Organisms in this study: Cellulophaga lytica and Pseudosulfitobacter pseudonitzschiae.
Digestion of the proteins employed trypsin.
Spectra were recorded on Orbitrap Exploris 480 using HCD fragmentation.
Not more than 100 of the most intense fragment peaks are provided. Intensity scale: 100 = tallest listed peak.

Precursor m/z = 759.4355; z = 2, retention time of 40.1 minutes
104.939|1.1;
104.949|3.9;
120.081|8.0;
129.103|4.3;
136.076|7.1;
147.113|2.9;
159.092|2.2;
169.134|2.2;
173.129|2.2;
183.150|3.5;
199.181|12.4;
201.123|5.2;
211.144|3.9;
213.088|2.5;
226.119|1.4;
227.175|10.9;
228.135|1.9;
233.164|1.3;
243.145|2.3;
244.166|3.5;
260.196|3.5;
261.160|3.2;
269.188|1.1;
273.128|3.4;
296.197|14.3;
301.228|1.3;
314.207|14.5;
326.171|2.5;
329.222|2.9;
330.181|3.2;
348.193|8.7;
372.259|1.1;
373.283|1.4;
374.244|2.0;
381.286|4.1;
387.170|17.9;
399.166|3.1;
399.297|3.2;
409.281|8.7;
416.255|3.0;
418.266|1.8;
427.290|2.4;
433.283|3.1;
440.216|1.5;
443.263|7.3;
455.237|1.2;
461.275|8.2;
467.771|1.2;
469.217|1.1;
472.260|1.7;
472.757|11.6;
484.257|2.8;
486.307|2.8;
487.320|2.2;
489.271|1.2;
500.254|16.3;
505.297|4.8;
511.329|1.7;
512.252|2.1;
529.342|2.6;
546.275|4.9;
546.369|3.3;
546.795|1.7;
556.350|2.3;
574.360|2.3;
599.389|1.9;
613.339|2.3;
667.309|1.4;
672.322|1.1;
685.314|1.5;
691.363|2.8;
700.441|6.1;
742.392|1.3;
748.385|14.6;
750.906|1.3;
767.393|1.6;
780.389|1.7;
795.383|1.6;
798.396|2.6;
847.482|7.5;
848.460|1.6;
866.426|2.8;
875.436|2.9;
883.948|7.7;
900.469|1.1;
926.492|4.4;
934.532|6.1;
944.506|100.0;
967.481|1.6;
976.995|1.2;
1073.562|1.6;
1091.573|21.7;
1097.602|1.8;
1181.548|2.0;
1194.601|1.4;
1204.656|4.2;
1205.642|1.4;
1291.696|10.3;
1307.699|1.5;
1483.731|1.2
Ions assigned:
147.11,y1
260.20,y2
418.27,y4
505.30,y5
691.36,y7
748.39,y8
944.51,y10
472.76,y10²⁺
1091.57,y11
1204.66,y12
1291.70,y13
227.18,b2
314.21,b3
427.29,b4
574.36,b5
129.10,y1-H2O
926.49,y10-H2O
1073.56,y11-H2O
296.20,b3-H2O
409.28,b4-H2O
556.35,b5-H2O
199.18,a2
399.30,a4
546.37,a5
173.13,internal LS-CO
201.12,internal LS
233.16,internal LF-CO
261.16,internal LF
330.18,internal SLF-H2O
348.19,internal SLF
440.22,internal PVGGE
461.28,internal LSLF
120.08,F immonium
Candidate: LLSLFPVGGESGTLK (99%)
Modifications: none; Calculated mass: 1516.8501 Da; Mass error: +4.2 ppm; Cleavages seen: 10 of 14; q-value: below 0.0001; Source protein: Peptidase S13 D-Ala-D-Ala carboxypeptidase C (Celly_2506, F0RI42); Taxon: Cellulophaga lytica; Measured neutral mass: 1516.856 Da; Residues whose order the peaks leave open: P6-V7, G9-E10, G12-T13